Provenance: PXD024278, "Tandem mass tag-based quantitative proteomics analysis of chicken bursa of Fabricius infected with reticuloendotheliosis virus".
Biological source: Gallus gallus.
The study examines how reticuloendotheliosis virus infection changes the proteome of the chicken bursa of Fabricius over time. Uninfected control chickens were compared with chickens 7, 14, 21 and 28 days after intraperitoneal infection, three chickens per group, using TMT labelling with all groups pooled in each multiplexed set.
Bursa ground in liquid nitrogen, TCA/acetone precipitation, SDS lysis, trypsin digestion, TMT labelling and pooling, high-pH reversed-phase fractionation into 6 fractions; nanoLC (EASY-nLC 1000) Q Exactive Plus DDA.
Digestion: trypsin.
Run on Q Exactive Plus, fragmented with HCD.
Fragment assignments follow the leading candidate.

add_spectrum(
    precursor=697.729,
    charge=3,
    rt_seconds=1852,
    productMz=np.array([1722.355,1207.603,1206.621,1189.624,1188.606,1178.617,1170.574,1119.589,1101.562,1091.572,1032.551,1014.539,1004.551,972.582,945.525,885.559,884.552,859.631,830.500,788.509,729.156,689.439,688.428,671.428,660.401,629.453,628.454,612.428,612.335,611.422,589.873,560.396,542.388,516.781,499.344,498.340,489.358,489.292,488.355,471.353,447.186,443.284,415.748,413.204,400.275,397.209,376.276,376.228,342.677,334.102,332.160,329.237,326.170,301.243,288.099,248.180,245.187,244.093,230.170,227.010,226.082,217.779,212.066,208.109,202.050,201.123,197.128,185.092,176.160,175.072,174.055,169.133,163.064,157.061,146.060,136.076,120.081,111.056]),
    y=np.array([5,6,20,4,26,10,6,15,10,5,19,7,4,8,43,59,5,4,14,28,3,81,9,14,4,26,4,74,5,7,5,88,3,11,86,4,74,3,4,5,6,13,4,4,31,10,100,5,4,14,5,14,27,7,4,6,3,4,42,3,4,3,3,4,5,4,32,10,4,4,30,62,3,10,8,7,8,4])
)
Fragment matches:
376.276,y1 +K[TMT6plex]
489.358,y2 +L
245.187,y2++
560.396,y3 +A
689.439,y4 +E
788.509,y5 +V
885.559,y6 +P
443.284,y6++
329.237,b1 +[TMT6plex]-V
400.275,b2 +A
499.344,b3 +V
612.428,b4 +I
830.500,b5 +W[Dioxidation]
945.525,b6 +D
1032.551,b7 +S
1119.589,b8 +S
1206.621,b9 +S
542.388,y3-H2O
671.428,y4-H2O
1014.539,b7-H2O
1188.606,b9-H2O
301.243,a1
471.353,a3
1178.617,a9
157.061,int(SS-H2O)
169.133,int(PV-CO)
175.072,int(SS)
185.092,int(SP)
197.128,int(PV)
326.170,int(PVE)
332.160,int(IW[Dioxidation])
334.102,int(W[Dioxidation]D)
397.209,int(PVEA)
413.204,int(SPVE)
447.186,int(IW[Dioxidation]D)
230.170,whole tag
Interpretation: [TMT6plex]-VAVIW[Dioxidation]DSSSPVEALK[TMT6plex] (confidence 0.90)
Modified residues: a TMT 6/10/11-plex tag on the N-terminus, dioxidation on W5 and a TMT 6/10/11-plex tag on K15
Formula: C89[13C]8H157N19[15N]2O29
Calculated mass: 2090.1665 Da
Share of listed intensity explained: 80%
Bond coverage: 14 of 14
Taxon: Gallus gallus
Observed mass: 2090.165 Da
Residues whose order the peaks leave open: none